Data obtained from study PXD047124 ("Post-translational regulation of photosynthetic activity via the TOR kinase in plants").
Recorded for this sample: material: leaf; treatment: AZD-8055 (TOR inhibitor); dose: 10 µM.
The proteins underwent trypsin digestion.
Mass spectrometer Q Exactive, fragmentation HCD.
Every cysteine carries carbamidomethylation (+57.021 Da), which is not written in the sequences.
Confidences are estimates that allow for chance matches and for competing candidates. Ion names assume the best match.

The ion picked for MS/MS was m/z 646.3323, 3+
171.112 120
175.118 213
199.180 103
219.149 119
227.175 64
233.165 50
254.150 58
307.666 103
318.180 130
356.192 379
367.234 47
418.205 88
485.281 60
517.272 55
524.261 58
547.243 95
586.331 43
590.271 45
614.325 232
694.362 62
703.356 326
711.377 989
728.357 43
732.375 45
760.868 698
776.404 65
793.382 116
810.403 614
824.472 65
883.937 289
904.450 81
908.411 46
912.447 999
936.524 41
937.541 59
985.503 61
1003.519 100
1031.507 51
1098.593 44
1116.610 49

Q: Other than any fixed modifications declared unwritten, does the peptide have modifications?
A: No, there is none to report.

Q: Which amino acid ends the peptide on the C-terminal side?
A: Arginine (R).

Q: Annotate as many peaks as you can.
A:
175.118 → y1 +R
418.205 → y3 +QD
547.243 → y4 +E
793.382 → y6 +FV
908.411 → y7 +D
590.271 → y9^2 +RD
703.356 → y11^2 +LL
760.868 → y12^2 +D
810.403 → y13^2 +V
883.937 → y14^2 +F
912.447 → y15^2 +G
171.112 → b2 +LG
318.180 → b3 +F
199.180 → int. LL-28
227.175 → int. LL

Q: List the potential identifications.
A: LGFVDLLRDDFVEQDR
Match confidence: firm, 99%
Could also be: none found

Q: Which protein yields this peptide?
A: Ribulose bisphosphate carboxylase large chain (rbcL, Q3C1J4, Nicotiana sylvestris), residues 343 to 358 (shared; other genes: 1).

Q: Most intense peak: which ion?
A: The ion at m/z 912.447 is y15^2, corresponding to the last 15 residues (GFVDLLRDDFVEQDR), charge 2+.

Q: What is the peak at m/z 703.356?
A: The peak at m/z 703.356 comes from y11^2, that is, the last 11 residues (LLRDDFVEQDR), charge 2+.